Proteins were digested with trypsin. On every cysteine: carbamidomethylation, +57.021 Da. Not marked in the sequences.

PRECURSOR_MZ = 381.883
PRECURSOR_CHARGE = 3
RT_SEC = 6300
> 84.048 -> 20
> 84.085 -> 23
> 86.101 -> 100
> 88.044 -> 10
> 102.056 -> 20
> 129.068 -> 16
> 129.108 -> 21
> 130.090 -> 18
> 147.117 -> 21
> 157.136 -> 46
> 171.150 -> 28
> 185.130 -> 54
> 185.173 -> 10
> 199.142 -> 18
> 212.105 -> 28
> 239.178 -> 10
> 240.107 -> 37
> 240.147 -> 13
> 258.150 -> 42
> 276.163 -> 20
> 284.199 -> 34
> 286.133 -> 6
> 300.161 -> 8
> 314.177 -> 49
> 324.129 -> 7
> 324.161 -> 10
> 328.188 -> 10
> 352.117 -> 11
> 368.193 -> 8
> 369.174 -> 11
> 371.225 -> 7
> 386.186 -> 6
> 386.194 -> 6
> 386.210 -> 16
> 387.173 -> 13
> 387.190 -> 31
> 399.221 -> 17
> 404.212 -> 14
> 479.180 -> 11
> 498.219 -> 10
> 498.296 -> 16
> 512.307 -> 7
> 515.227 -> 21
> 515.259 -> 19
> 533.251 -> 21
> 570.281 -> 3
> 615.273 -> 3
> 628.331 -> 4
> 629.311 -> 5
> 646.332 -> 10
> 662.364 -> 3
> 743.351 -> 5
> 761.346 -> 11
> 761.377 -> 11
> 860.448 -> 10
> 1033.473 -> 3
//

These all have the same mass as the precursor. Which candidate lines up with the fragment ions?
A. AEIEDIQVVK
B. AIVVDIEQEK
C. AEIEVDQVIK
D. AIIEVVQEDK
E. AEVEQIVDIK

Select B (AIVVDIEQEK). Matching the b and y ions to the spectrum gives 1 for A, 8 for B, 1 for C, 1 for D and 1 for E.

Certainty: high, 99%
Assignments: immonium E at 102.056, y1 at 147.117, a2 at 157.136, b2 at 185.130, y2-H2O at 258.150, y2 at 276.163, b3 at 284.199, int(VVD) at 314.177, int(VDI) at 328.188, y3-H2O at 386.210, y3-NH3 at 387.190, y3 at 404.212, b5 at 498.296, y4-H2O at 515.259, y4 at 533.251, y5-H2O at 628.331, y5-NH3 at 629.311, y5 at 646.332, y6-H2O at 743.351, y6 at 761.377, y7 at 860.448